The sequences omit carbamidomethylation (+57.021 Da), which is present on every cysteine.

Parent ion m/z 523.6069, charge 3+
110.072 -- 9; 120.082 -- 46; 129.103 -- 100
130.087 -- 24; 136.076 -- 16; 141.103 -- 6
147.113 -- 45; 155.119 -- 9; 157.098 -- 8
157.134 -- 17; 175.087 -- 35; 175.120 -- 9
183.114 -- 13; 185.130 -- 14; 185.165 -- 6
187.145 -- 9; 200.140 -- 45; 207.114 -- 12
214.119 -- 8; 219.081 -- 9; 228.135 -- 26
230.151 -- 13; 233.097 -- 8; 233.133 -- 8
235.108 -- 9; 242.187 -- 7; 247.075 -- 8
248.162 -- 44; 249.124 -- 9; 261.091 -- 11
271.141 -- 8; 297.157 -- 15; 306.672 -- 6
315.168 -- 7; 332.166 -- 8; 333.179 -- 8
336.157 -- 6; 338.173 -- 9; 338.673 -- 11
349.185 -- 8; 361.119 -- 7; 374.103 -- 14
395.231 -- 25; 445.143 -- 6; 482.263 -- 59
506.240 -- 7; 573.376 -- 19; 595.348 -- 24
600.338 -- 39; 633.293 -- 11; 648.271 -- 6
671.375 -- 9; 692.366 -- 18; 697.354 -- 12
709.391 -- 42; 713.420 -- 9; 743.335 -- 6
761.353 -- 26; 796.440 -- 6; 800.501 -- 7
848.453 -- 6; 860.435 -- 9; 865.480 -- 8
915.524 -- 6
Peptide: LKEM[+15.9949]DAGVNLSFTK, probability 99%
Modified residues: oxidation on M4; Elemental formula: C68H113N17O23S; Calculated monoisotopic mass: 1567.7916 Da; Precursor mass error: +4.6 ppm; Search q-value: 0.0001; Observed mass: 1567.799 Da
Marked peaks:
120.082 imm. F
129.103 y1-18
130.087 y1-17
147.113 y1
228.135 internal AGV
230.151 y2-18
242.187 b2
248.162 y2
271.141 internal GVN
297.157 internal NLS-18
315.168 internal NLS
336.157 internal SFT
395.231 y3
482.263 y4
595.348 y5
633.293 b5
692.366 y6-17
697.354 b7-64
709.391 y6
743.335 b7-18
761.353 b7
848.453 y8-17
865.480 y8

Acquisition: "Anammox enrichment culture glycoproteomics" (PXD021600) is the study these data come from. The study's record names Candidatus Kuenenia stuttgartensis and Candidatus Brocadia sapporoensis. Recorded for this sample: material: enrichment culture biomass. The digesting enzyme was trypsin. Mass spectrometer Q Exactive, fragmentation HCD.